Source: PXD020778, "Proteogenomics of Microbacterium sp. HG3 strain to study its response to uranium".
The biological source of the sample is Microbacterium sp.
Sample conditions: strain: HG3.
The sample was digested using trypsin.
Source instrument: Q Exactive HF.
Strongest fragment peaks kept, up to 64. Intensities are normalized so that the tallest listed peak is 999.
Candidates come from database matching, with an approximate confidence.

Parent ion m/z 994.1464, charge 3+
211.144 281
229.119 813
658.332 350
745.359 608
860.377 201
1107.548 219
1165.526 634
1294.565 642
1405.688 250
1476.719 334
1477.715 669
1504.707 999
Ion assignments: 658.332: y6 | 745.359: y7 +S | 860.377: y8 +D | 1165.526: y11 +GTF | 1294.565: y12 +E | 1504.707: y14 +PI | 229.119: b2 +VE | 1405.688: b13 | 1476.719: b14 +A | 211.144: int PI
Plausible peptides:
#1 VEITAHNHGFAVEAPIEGTFDSPHGYGK (prob. 0.90)
Molecular formula: C134H194N36O42
Theoretical neutral mass: 2979.4151 Da
Mass error: +0.7 ppm
Matched intensity: 85%
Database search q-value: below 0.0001
Residues the ladder does not order: V1-E2, I3-E13, P15-I16, G18-F20, P23-K28